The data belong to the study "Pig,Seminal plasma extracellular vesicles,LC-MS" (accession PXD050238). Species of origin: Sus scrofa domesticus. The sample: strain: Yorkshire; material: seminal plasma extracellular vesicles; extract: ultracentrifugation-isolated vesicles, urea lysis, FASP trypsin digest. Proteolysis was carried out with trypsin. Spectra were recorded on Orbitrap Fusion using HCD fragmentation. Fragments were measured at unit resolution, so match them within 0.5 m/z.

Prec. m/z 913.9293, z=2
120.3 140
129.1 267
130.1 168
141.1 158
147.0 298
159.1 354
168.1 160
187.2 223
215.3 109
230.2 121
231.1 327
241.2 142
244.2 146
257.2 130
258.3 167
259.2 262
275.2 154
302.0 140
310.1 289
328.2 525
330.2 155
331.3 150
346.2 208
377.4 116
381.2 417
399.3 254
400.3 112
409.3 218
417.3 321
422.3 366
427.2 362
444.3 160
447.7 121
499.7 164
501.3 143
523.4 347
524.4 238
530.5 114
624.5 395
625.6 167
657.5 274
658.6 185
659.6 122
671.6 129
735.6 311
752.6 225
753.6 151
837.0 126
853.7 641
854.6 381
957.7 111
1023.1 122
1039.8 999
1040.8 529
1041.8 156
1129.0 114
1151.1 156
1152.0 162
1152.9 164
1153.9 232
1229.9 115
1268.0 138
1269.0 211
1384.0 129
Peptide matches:
1) EESVDDIWTQTTFQK | almost certain
Formula: C80H119N19O30
Theoretical neutral mass: 1825.8370 Da
Precursor error: +3.8 ppm
Species: Sus scrofa
Observed mass: 1825.844 Da
Stretches of unproven order: V4-D5
Ions assigned: 147.0 y1 | 275.2 y2 | 422.3 y3 | 523.4 y4 | 624.5 y5 | 752.6 y6 | 853.7 y7 | 1039.8 y8 | 1152.9 y9 | 1268.0 y10 | 259.2 b2 | 346.2 b3 | 257.2 y2-H2O | 258.3 y2-NH3 | 241.2 b2-H2O | 328.2 b3-H2O | 657.5 b6-H2O | 231.1 a2 | 417.3 a4 | 427.2 b4-H2O or y7++ | 120.3 F immonium | 159.1 W immonium | 625.6 y5 isotope | 854.6 y7 isotope | 1040.8 y8 isotope